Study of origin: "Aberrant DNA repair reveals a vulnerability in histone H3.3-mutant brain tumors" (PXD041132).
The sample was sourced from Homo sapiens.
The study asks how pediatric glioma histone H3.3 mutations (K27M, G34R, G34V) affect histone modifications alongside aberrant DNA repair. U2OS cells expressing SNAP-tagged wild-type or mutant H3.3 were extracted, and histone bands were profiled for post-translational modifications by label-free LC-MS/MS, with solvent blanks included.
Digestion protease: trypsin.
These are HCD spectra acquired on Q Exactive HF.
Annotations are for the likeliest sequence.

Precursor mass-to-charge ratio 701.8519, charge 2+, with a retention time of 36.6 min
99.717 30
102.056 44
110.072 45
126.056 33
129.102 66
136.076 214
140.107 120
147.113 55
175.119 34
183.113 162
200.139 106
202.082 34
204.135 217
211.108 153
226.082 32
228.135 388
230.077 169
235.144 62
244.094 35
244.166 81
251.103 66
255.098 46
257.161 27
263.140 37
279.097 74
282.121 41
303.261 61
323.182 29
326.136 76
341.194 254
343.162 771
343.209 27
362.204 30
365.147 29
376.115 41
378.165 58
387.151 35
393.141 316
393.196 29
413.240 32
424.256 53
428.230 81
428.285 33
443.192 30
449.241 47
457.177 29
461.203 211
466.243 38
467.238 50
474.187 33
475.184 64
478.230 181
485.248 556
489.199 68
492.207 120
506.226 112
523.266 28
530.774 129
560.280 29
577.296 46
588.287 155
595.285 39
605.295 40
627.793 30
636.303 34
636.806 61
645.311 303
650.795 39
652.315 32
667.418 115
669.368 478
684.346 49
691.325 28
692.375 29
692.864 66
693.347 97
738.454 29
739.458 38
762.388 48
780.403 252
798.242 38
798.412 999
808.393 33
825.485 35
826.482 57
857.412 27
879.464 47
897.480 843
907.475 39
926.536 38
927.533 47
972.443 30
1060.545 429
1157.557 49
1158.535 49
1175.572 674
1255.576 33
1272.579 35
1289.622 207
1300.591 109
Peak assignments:
102.056 imm(E)
110.072 imm(H)
129.102 y1-H2O
136.076 imm(Y)
147.113 y1
200.139 a2
202.082 internal-ND-CO
204.135 y2
211.108 b2-NH3
228.135 b2
230.077 internal-ND
235.144 internal-YV-CO
251.103 internal-DY-CO
263.140 internal-YV
279.097 internal-DY
282.121 internal-GSH
323.182 y3-H2O
326.136 b3-NH3
341.194 y3
343.162 b3
378.165 internal-DYV
393.141 internal-NDY
413.240 internal-VEK[+56.0262]
428.230 y4
449.241 y8^2
466.243 internal-K[+56.0262]GSH
467.238 y5-H2O
478.230 a4
485.248 y5
489.199 b4-NH3
492.207 internal-NDYV
506.226 b4
530.774 y9^2
577.296 a5
588.287 y10^2
605.295 b5
636.303 y11-H2O^2
645.311 y11^2
669.368 y6
780.403 y7-H2O
798.412 y7
879.464 y8-H2O
897.480 y8
1060.545 y9
1157.557 y10-H2O
1158.535 y10-NH3
1175.572 y10
1272.579 y11-NH3
1289.622 y11
Candidate sequences: {"INDYVEK[+56.0262]GSHGK": "probable"}
Modified residues: propionylation on K7; Formula: C61H95N17O21; Mass error: +0.3 ppm; Bonds covered: 11 of 11; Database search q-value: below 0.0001; Organism: Bos taurus